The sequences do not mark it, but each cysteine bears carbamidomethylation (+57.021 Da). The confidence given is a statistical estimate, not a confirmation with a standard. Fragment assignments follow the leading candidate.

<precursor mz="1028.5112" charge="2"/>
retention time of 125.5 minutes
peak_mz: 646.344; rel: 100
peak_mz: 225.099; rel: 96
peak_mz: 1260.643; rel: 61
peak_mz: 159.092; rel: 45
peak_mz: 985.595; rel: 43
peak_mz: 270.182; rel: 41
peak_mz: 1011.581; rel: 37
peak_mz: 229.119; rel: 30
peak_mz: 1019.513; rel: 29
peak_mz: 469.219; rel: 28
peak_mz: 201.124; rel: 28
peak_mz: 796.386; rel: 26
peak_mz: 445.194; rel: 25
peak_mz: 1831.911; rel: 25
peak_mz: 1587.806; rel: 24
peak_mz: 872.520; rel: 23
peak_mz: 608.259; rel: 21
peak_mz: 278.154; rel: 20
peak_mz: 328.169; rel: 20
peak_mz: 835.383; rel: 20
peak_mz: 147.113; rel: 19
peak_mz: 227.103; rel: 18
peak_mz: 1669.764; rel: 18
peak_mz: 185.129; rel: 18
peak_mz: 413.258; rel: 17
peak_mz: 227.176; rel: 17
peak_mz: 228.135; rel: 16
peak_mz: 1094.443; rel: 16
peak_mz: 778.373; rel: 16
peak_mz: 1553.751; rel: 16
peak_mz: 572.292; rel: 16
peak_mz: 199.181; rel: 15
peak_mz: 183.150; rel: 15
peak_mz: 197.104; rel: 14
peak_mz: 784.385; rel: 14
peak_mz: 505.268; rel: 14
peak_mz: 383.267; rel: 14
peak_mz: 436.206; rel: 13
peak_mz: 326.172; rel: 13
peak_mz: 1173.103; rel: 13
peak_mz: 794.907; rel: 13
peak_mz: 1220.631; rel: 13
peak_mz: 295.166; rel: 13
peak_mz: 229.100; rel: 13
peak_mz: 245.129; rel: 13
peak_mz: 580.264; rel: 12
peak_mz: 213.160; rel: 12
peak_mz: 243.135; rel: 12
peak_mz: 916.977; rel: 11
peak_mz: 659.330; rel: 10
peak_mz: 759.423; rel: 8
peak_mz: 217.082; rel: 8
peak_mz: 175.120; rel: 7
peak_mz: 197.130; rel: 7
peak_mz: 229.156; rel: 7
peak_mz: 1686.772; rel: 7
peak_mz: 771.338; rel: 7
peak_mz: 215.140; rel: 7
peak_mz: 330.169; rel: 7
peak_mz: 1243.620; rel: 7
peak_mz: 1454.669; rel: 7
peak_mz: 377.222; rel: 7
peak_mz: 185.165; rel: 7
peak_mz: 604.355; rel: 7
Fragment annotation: 225.099 = b2; 1260.643 = y11; 1019.513 = precursor-H2O(2+); 469.219 = b4; 796.386 = b7; 1831.911 = y16; 1587.806 = y14; 278.154 = y2; 328.169 = internal PMV; 147.113 = y1; 778.373 = b7-H2O; 572.292 = internal PFPMV; 197.104 = a2; 1243.620 = y11-NH3; 377.222 = y3; 604.355 = y5
Candidate: HSPFPMVPMDEAINIVMK (high, 90%)
Elemental formula: C92H146N22O25S3
Theoretical neutral mass: 2054.9992 Da
Cleavages seen: 7 of 17
Source protein: Gephyrin (NEMVEDRAFT_v1g171664, A7SKS5)
Organism: Nematostella vectensis
Precursor neutral mass: 2055.008 Da

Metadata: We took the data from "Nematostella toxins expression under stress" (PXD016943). This one is from Nematostella vectensis. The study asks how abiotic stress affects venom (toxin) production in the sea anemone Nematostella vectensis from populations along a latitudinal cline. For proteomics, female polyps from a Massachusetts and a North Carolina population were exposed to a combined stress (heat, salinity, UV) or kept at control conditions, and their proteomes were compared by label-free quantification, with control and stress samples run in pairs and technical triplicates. The protease here was trypsin. Data were collected with HCD fragmentation on Q Exactive.